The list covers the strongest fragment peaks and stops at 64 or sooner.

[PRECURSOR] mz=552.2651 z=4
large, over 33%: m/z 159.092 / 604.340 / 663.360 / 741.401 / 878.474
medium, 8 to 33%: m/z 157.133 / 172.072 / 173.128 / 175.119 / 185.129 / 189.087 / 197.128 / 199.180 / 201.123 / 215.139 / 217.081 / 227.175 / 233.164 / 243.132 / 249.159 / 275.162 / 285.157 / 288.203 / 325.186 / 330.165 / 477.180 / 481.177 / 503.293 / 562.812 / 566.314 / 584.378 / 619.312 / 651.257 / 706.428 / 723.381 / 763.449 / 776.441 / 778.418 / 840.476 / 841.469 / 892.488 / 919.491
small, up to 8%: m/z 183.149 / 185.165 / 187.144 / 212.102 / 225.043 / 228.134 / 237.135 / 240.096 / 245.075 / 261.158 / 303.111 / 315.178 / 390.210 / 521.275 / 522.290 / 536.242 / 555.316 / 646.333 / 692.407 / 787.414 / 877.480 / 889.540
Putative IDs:
1) YKDEDWNMGNLVHTLTNR, probability 99%
PTMs: none; Chemical formula: C95H144N28O31S; Intensity explained: 34%; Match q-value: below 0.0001; Residues whose order the peaks leave open: Y1-E4, W6-M8, G9-L11, T16-N17
Fragment matches:
imm(W)	159.092
y1	175.119
int GNL	285.157
int NMG	303.111
y3	390.210
y4	503.293
b4	536.242
y10 2+	562.812
y5	604.340
b5	651.257
y6-H2O	723.381
y6	741.401
y7	840.476

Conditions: The sample originates from Schistosoma mansoni. The sample: material: male posterior third (back end); time: adult, 45 days after mouse infection; sex: male. The sample was digested using trypsin.